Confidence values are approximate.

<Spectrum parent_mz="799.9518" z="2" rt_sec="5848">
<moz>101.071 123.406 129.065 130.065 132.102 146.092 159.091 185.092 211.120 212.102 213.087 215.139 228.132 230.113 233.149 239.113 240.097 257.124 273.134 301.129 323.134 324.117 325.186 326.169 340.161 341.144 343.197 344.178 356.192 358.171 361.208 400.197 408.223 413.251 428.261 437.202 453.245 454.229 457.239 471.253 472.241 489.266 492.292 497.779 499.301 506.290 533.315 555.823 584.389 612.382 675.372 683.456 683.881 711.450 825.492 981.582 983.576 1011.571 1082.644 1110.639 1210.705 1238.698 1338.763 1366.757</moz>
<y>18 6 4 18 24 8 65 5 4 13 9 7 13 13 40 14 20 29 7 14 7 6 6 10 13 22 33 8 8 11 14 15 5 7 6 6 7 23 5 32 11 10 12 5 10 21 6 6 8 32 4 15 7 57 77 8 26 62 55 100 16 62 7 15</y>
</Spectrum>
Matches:
- ARVTALVNWVQQTL (secure)
Modifications: none
Elemental formula: C72H119N21O20
Monoisotopic mass: 1597.8940 Da
Error: -3.1 ppm
Intensity explained: 83%
Cleavages seen: 10 of 13
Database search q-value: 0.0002
Protein match: Chymotrypsinogen A (P00766)
Protein's organism: Bos taurus
Neutral mass: 1597.889 Da
Order not fixed by the main ion series: A1-T4
Ions assigned: 101.071 -> Imm-Q | 132.102 -> y1+ | 159.091 -> Imm-W | 211.120 -> b2-NH3+ | 212.102 -> int(QT-H2O) | 215.139 -> y2-H2O+ | 228.132 -> int(VQ) | 230.113 -> int(QT) | 233.149 -> y2+ | 257.124 -> int(QQ) | 273.134 -> int(NW-CO) | 301.129 -> int(NW) | 340.161 -> int(QQT-H2O) | 343.197 -> y3-H2O+ | 344.178 -> y3-NH3+ | 356.192 -> int(VQQ) | 358.171 -> int(QQT) | 361.208 -> y3+ | 400.197 -> int(VNW) | 413.251 -> b8++ | 428.261 -> b4+ | 457.239 -> int(VQQT) | 471.253 -> y4-H2O+ | 472.241 -> y4-NH3+ | 489.266 -> y4+ | 497.779 -> b9-NH3++ | 499.301 -> b5+ | 506.290 -> b9++ | 555.823 -> b10++ | 584.389 -> a6+ | 612.382 -> b6+ | 675.372 -> b12-NH3++ | 683.456 -> a7+ | 683.881 -> b12++ | 711.450 -> b7+ | 825.492 -> b8+ | 983.576 -> a9+ | 1011.571 -> b9+ | 1082.644 -> a10+ | 1110.639 -> b10+ | 1210.705 -> a11+ | 1238.698 -> b11+ | 1338.763 -> a12+ | 1366.757 -> b12+

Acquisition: The sample derives from Homo sapiens. Sample details: material: prefrontal cortex, sarkosyl-insoluble filament extract; clinical group: FTLD-TDP type C; extract: sarkosyl-insoluble, chymotrypsin digest; fraction: 4. Protease for the digest: chymotrypsin. Fragment spectra were generated by HCD and measured on Q Exactive Plus.